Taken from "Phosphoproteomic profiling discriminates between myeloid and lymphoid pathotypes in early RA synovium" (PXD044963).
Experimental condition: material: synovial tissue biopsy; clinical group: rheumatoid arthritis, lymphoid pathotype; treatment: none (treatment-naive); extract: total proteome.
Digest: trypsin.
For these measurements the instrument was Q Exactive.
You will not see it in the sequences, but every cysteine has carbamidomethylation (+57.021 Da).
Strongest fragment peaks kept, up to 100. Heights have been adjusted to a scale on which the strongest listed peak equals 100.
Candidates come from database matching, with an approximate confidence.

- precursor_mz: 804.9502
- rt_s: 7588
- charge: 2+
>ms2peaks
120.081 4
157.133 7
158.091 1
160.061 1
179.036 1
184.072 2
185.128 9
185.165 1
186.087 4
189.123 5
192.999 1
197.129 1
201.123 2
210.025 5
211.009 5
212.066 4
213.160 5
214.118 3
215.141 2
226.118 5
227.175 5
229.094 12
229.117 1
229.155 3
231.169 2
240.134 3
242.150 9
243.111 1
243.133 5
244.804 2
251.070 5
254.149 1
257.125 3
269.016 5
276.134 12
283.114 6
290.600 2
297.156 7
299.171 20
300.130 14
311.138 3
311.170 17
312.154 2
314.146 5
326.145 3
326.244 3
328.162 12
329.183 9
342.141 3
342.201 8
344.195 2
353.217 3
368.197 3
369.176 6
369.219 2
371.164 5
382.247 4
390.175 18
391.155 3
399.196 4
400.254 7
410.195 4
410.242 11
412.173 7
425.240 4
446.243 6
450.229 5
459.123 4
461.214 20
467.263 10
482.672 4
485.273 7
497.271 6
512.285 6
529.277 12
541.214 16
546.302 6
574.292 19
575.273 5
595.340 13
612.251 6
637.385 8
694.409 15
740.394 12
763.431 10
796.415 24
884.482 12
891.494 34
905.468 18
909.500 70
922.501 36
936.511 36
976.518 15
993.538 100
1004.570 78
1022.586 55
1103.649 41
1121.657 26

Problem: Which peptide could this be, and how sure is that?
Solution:
  ALGSVGPVDLLVNNAAV, 0.99

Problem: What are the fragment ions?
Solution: 157.13 = a2, 185.13 = b2, 189.12 = y2, 242.15 = b3, 254.15 = int(VGP), 257.13 = int(NAA), 300.13 = int(NNA), 311.17 = b4-H2O, 312.15 = int(PVD), 326.24 = int(LLV), 328.16 = int(VNN), 329.18 = b4, 342.20 = int(DLL), 353.22 = int(VGPV), 369.18 = int(GPVD), 371.16 = int(NNAA), 399.20 = int(VNNA), 410.24 = b5-H2O, 425.24 = int(PVDL), 467.26 = b6-H2O, 485.27 = b6, 796.42 = b9, 891.49 = b10-H2O, 909.50 = b10, 1004.57 = b11-H2O, 1022.59 = b11, 1103.65 = b12-H2O, 1121.66 = b12

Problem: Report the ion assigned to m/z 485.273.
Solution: Assignment for m/z 485.273: b6, i.e. the first 6 residues (ALGSVG), charge 1+.

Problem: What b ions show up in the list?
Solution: b2, b3, b4, b6, b9, b10, b11 and b12.

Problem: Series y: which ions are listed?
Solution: y2.